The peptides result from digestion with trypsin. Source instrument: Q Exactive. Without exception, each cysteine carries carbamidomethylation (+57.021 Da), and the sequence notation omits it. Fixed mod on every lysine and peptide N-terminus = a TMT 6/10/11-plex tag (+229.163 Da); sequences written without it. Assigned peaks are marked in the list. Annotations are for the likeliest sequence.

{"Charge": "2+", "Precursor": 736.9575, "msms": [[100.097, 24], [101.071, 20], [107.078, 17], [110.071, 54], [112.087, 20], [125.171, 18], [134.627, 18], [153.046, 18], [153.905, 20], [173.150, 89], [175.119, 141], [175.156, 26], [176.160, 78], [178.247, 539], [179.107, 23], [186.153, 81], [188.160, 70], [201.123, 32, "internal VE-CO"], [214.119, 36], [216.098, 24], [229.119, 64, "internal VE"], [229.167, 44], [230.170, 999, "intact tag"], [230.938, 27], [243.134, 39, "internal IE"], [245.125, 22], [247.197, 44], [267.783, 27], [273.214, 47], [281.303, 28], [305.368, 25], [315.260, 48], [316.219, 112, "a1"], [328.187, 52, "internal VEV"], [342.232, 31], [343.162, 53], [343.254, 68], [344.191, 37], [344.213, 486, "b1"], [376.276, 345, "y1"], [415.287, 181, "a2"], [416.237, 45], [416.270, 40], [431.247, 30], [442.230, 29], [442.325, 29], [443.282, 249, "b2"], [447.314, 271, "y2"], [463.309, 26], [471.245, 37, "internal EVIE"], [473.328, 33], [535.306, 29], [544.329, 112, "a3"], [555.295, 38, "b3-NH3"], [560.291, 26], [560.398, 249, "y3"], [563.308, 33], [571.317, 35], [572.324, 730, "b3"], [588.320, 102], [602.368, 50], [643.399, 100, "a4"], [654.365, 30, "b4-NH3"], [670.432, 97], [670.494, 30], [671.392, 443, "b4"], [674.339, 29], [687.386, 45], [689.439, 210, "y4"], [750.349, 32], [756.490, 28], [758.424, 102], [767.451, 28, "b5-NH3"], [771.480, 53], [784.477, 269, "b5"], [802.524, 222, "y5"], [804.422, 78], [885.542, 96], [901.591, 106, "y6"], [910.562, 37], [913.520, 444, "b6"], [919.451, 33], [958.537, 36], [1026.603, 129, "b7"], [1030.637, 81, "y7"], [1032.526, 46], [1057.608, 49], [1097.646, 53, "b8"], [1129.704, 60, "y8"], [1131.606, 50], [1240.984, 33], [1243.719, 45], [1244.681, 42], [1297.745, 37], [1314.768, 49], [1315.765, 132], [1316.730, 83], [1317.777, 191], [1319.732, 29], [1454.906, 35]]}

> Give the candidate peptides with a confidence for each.
NVEVIELAK - 0.99

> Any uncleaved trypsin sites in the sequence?
Missed sites: 0.